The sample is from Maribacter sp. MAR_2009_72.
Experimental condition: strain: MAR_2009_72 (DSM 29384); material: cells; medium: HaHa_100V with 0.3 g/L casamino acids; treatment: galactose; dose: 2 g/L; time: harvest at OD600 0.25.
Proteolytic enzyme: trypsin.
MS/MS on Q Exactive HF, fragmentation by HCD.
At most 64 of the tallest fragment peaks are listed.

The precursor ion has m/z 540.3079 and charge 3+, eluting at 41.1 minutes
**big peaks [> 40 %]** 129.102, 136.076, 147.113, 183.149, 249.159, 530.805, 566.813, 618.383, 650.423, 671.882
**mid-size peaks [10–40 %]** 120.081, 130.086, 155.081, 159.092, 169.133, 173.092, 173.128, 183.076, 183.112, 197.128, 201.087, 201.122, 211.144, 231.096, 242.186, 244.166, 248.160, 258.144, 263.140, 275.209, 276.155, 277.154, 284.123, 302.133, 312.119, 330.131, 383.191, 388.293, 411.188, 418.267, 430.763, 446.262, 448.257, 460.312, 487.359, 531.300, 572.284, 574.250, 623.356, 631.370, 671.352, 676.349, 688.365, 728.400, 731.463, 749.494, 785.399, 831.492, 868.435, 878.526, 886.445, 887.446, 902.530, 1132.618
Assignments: y1 at 147.11, y5 at 631.37, y7 at 831.49, y8 at 902.53, y10 at 1132.62, y10^2+ at 566.81, y11^2+ at 623.36, y12^2+ at 671.88, y12^3+ at 448.26, b2 at 277.15, y1-H2O at 129.10, y1-NH3 at 130.09, a2 at 249.16, int. TEA-H2O at 284.12, int. TEA at 302.13, imm. Y at 136.08
Proposed peptides:
  YIPITEASIKEQVK (0.99)
Mods: none
Chemical formula: C74H123N17O23
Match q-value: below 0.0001
Measured neutral mass: 1617.902 Da
Stretches of unproven order: Y1-I2, T5-E6, S8-I9, K10-V13